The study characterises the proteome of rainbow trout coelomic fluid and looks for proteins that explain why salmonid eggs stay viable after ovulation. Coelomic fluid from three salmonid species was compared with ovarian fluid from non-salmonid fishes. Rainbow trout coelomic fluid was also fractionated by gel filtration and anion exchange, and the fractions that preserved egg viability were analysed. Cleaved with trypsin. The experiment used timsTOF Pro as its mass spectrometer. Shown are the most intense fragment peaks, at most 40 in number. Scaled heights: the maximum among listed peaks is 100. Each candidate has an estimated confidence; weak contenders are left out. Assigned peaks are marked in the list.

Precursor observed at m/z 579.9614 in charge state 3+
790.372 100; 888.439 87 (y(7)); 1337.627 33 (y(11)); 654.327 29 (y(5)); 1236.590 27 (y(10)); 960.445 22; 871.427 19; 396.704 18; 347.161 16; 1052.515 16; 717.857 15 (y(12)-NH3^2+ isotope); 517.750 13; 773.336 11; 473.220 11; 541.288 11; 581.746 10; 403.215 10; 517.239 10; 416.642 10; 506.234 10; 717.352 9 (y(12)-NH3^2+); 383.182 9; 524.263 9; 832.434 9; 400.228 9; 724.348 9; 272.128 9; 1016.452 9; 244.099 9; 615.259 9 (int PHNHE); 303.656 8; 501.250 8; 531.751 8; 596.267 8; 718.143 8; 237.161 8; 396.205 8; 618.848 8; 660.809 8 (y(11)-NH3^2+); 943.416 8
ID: SSILTGQYPHNHEVR
How sure: 90%
Lower-ranked matches: -
PTMs: none; Chemical formula: C75H116N24O24; Calculated monoisotopic mass: 1736.8594 Da; Bond coverage: 4 of 14; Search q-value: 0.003; From protein: N-acetylglucosamine-6-sulfatase (gnsb, A0A8C9X6Z8); Residues: 100-114; Residues the ladder does not order: S1-L4, G6-Y8, P9-H10, N11-R15